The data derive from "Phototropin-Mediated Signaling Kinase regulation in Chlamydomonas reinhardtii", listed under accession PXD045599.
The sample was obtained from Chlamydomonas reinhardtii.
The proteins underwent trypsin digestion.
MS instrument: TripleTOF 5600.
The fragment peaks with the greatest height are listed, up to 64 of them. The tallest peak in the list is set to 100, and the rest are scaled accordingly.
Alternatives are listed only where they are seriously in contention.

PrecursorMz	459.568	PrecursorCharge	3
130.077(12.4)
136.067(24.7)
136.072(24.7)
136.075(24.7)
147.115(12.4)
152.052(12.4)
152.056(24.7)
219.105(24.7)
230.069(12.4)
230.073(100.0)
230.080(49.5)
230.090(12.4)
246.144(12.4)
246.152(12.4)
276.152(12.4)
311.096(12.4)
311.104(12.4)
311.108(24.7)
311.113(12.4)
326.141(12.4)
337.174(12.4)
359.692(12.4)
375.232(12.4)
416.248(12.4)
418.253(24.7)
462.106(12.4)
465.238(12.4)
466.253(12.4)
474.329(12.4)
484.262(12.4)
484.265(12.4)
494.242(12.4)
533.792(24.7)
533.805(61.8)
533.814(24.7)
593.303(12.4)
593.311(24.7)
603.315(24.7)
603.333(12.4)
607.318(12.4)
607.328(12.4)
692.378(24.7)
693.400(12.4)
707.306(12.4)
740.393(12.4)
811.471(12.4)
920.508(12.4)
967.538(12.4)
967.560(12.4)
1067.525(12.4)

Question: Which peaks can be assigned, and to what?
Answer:
136.075 → immonium Y
147.115 → y1
276.152 → y2
311.104 → b2
484.265 → y9++
533.792 → y10++
603.333 → y5
607.318 → y11++
740.393 → y6
967.538 → y9

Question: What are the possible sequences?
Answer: YM(ox)VGGIHEVVEK
Reliability: 99%

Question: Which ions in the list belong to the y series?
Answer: y1, y2, y5, y6, y9, y10 and y11.